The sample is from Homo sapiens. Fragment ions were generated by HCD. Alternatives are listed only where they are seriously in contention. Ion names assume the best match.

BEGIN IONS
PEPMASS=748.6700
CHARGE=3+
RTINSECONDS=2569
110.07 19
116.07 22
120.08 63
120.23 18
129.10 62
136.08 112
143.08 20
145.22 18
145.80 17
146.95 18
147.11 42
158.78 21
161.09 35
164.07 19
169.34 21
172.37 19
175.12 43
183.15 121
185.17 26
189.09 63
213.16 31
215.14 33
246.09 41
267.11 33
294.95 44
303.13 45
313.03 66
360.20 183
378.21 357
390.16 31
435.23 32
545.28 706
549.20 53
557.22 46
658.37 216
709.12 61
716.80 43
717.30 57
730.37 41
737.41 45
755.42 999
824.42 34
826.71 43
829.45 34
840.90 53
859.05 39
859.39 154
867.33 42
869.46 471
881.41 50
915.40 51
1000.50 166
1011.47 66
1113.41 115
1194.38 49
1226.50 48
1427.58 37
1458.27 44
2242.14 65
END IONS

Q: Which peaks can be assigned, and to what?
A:
175.12,y1
360.20,y4
545.28,y6
658.37,y7
755.42,y8
378.21,y8²⁺
869.46,y9
435.23,y9²⁺
1000.50,y10
189.09,b2
303.13,b3
390.16,b4
1113.41,b10-H2O
1226.50,b11-H2O
161.09,a2
215.14,internal TI
246.09,internal MN
136.08,imm Y

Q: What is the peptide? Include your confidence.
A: STNSSENM[Oxidation]YTIMNPIGQGAGR
Reliability: 99%

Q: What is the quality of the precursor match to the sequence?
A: Referenced to the computed m/z of 748.6722, the error is -2.9 ppm.